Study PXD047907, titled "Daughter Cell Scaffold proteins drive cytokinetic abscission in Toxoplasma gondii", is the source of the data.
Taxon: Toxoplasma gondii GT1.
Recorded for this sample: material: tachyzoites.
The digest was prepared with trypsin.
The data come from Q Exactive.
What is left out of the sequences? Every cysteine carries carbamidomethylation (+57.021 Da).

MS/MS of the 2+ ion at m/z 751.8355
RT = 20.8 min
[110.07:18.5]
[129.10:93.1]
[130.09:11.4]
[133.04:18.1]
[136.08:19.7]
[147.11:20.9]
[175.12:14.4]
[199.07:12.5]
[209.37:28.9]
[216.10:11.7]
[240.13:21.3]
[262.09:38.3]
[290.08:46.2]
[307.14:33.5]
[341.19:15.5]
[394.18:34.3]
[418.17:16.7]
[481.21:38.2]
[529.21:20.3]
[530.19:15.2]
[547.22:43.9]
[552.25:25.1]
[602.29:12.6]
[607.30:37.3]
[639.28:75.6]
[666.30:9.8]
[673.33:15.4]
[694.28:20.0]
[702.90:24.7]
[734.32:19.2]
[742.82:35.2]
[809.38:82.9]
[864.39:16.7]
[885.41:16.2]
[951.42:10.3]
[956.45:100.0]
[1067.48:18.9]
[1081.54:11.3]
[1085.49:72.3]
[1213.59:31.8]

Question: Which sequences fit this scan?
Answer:
1) CEKEFGISASSCK [0.99]

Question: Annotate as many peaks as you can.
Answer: 129.10 y1-H2O, 130.09 y1-NH3, 133.04 a1, 147.11 y1, 262.09 a2, 290.08 b2, 307.14 y2, 394.18 y3, 418.17 b3, 481.21 y4, 529.21 b4-H2O, 530.19 b4-NH3, 547.22 b4, 552.25 y5, 607.30 y11 2+, 639.28 y6, 666.30 a5, 694.28 b5, 742.82 precursor-H2O 2+, 809.38 y8, 864.39 b7, 951.42 b8, 956.45 y9, 1067.48 y10-H2O, 1085.49 y10, 1213.59 y11

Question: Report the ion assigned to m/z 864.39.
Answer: The peak at m/z 864.39 comes from b7, that is, the first 7 residues (CEKEFGI), charge 1+.

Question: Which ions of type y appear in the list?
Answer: y1, y2, y3, y4, y5, y6, y8, y9, y10 and y11.

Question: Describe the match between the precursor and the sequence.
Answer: Since the calculated m/z is 751.8343, the error works out to +1.6 ppm.

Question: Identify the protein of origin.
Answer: Micronemal protein 3 (MIC3, A0A7J6KDB0), residues 291 to 303; the same sequence is also encoded elsewhere (other genes: 2).